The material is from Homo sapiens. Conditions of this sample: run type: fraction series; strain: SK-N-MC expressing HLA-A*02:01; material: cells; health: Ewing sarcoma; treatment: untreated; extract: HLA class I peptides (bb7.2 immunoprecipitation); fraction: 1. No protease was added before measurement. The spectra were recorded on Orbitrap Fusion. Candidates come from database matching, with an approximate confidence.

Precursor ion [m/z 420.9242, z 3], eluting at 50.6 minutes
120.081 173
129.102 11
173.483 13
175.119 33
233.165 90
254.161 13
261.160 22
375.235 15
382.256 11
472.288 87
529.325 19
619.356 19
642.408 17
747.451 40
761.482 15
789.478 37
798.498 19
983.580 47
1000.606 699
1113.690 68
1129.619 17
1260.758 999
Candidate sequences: {"FLPRKFPSLR": "99%"}
Molecular formula: C61H97N17O12; Mass error: +0.4 ppm; Matched intensity: 98%; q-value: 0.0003; Protein match: Ribosome biogenesis protein BOP1 (BOP1, Q14137); Organism: Homo sapiens
Fragment annotation:
y1	175.119
y3	375.235
y4	472.288
y5	619.356
y6	747.451
y8	1000.606
y9	1113.690
b2	261.160
b5	642.408
b6	789.478
y8-17	983.580
a2	233.165
a6	761.482
p	1260.758
int PR	254.161
int PRK	382.256
int PRKF	529.325
imm. F	120.081